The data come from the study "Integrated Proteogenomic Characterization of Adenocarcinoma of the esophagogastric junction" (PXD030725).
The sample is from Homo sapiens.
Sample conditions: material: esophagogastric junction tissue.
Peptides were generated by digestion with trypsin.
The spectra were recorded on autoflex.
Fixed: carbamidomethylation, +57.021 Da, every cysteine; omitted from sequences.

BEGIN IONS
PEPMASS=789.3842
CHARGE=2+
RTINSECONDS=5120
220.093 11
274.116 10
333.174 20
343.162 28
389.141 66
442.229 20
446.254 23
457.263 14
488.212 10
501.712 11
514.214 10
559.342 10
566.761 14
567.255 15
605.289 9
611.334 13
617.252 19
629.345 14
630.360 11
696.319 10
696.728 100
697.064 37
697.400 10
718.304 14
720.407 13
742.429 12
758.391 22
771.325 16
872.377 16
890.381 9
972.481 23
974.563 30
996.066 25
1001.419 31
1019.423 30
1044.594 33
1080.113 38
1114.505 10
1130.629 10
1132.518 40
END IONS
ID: SWDVETATELLLSN
Reliability: confident
Calculated monoisotopic mass: 1576.7621 Da
Bond coverage: 10 of 13
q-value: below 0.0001
Protein's organism: Homo sapiens
Order not shown by the fragments: S1-W2, A7-T8, S13-N14
Peak annotations:
y2+ 220.093
b2+ 274.116
y3+ 333.174
b3+ 389.141
y4+ 446.254
internal TELL 457.263
b4+ 488.212
y5+ 559.342
b5+ 617.252
b6+ 718.304
b7-H2O+ 771.325
b8-H2O+ 872.377
b8+ 890.381
b9-H2O+ 1001.419
b9+ 1019.423
b10-H2O+ 1114.505
b10+ 1132.518